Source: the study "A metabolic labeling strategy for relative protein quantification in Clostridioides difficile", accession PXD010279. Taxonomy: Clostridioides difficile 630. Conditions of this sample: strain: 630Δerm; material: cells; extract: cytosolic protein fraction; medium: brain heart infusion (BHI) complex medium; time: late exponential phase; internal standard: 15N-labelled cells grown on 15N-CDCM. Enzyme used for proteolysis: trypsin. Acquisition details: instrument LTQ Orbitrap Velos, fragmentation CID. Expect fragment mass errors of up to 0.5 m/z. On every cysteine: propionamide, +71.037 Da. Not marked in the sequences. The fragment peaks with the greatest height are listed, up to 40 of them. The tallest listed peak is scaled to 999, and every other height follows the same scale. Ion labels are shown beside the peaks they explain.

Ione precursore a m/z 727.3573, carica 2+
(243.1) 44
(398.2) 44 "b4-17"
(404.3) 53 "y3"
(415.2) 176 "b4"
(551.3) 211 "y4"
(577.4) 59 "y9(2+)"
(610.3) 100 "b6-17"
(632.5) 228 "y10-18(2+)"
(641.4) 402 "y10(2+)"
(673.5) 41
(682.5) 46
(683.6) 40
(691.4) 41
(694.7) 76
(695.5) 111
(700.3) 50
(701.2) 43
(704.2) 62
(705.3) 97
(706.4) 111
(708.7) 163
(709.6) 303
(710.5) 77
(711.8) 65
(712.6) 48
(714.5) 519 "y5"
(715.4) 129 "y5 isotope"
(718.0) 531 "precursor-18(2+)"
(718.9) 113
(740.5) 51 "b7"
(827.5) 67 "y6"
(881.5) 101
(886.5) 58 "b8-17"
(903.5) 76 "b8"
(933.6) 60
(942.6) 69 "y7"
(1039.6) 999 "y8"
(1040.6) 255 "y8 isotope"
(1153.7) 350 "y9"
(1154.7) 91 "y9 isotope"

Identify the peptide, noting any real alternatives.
{"TAQNPDIYFQTR": "99%"}